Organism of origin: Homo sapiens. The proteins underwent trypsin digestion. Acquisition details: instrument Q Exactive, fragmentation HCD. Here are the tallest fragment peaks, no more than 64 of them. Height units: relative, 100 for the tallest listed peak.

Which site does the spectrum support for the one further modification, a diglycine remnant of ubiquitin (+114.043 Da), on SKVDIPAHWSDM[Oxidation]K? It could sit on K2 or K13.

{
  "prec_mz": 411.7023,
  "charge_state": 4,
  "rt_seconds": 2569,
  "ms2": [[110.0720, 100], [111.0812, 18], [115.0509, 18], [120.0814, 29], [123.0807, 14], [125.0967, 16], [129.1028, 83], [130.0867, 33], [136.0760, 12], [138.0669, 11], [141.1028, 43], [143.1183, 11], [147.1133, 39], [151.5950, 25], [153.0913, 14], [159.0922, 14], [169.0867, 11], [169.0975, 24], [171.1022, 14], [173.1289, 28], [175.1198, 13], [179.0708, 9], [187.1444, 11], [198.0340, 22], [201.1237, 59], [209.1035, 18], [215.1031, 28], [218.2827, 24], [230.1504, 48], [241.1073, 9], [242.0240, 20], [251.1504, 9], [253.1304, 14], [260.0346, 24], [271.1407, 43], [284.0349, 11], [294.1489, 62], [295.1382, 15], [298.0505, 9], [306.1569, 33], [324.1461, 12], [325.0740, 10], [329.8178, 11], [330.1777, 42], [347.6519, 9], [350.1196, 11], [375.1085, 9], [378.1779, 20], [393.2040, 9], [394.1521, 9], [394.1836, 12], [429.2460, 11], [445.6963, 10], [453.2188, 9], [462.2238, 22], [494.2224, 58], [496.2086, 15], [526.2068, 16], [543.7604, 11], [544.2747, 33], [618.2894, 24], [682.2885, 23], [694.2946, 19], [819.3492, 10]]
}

When tested against y2 at 294.1489, b2 at 330.1777 and y8^2 at 494.2224, the placement at K2 holds and the placement at K13 does not. The peptide is SK[GG]VDIPAHWSDM[Oxidation]K, with the modification on K2.

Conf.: near certain, 99%
Peaks accounted for: y1 +K 147.1133, y2 +M[Oxidation] 294.1489, y4 +SD 496.2086, y5 +W 682.2885, y6 +H 819.3492, y7^2 +A 445.6963, y8^2 +P 494.2224, y8^3 329.8178, b2 +SK[GG] 330.1777, b3 +V 429.2460, b4 +D 544.2747, y1-H2O 129.1028, y1-NH3 130.0867, y2-CH4SO 230.1504, y5-CH4SO 618.2894, y8-CH4SO^2 462.2238, PAH internal 306.1569, HWSD internal 526.2068, PAHWSD internal 694.2946, Imm-H 110.0720, Imm-W 159.0922